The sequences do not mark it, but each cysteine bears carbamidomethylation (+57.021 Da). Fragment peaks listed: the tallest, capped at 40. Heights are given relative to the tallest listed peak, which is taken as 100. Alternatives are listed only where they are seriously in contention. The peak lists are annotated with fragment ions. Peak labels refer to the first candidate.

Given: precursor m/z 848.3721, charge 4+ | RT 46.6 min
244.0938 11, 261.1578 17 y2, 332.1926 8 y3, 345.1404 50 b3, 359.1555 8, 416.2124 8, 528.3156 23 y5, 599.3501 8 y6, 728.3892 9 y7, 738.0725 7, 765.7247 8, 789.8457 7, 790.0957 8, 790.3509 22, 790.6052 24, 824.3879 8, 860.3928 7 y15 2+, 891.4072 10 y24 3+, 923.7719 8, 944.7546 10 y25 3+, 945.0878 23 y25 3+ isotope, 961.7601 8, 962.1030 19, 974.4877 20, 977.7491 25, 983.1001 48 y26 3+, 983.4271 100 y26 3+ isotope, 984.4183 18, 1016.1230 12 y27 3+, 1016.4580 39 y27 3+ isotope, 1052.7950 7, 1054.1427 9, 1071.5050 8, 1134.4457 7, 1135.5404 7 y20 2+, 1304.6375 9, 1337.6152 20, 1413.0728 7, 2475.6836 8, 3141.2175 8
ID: TDQVDCSDLSEHNGLDREESM[Oxidation]EVEAPVANK, highly likely
PTMs: oxidation on M21; Chemical formula: C135H216N40O58S2; Calculated mass: 3389.4624 Da; Matched intensity: 56%; Bond coverage: 11 of 29; Protein match: Sal-like protein 1 (SALL1, Q9NSC2); Position in protein: 105-134; Organism: Homo sapiens

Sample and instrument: The sample is from Homo sapiens. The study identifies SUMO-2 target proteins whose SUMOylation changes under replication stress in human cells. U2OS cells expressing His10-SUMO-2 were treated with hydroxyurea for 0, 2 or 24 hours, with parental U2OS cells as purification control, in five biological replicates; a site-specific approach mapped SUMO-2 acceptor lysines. Cleaved with trypsin. Fragmentation was carried out by HCD.